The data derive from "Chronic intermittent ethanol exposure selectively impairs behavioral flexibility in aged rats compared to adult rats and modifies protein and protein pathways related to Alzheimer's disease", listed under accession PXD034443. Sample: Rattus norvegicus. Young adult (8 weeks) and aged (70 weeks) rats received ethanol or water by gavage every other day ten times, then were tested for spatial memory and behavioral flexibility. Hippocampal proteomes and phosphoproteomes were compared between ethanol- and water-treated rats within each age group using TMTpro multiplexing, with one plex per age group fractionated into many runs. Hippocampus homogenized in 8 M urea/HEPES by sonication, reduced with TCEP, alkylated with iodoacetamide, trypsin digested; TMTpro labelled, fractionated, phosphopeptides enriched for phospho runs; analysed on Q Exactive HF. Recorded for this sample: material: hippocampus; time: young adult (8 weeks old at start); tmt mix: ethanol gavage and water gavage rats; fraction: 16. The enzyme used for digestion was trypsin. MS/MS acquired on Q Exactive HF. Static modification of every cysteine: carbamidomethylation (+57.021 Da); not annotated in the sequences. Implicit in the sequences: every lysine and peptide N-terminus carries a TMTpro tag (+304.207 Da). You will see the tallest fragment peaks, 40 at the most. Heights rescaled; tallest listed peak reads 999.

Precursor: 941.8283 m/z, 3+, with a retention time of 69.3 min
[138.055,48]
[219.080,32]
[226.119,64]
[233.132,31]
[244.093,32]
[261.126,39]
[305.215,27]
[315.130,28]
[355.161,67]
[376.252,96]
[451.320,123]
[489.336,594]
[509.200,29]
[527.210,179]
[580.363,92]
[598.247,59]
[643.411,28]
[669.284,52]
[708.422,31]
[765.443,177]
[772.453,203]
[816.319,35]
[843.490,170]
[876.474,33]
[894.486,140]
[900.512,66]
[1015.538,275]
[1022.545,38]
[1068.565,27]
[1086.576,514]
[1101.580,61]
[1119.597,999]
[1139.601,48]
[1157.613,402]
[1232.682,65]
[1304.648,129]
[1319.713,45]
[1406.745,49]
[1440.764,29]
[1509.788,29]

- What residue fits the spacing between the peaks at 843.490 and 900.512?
  Between the peaks lies a gap of 57.022, matching glycine (G), for which the residue mass is 57.021.

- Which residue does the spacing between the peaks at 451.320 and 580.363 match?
  Here the gap is 129.043, a match for glutamate (E) with its residue mass of 129.043.

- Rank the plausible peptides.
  {"AIPGEAGDAAM[Oxidation]LSSLPQEGQEK": "99%"}

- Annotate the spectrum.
  219.08 → int. AM[Oxidation]
226.12 → int. PQ
233.13 → int. M[Oxidation]L-CO
244.09 → int. AGD
261.13 → int. M[Oxidation]L
305.22 → tag ion
315.13 → int. QEG
355.16 → int. PQE
376.25 → b1
451.32 → y1
489.34 → b2
527.21 → int. PGEAGD
580.36 → y2
643.41 → b4
669.28 → int. PQEGQE
708.42 → y3
765.44 → y4
772.45 → b5
843.49 → b6
876.47 → y5-H2O
894.49 → y5
900.51 → b7
1015.54 → b8
1022.55 → y6
1068.57 → b9-H2O
1086.58 → b9
1101.58 → y7-H2O
1119.60 → y7
1139.60 → b10-H2O
1157.61 → b10
1232.68 → y8
1304.65 → b11
1319.71 → y9
1406.75 → y10
1440.76 → b13-CH4SO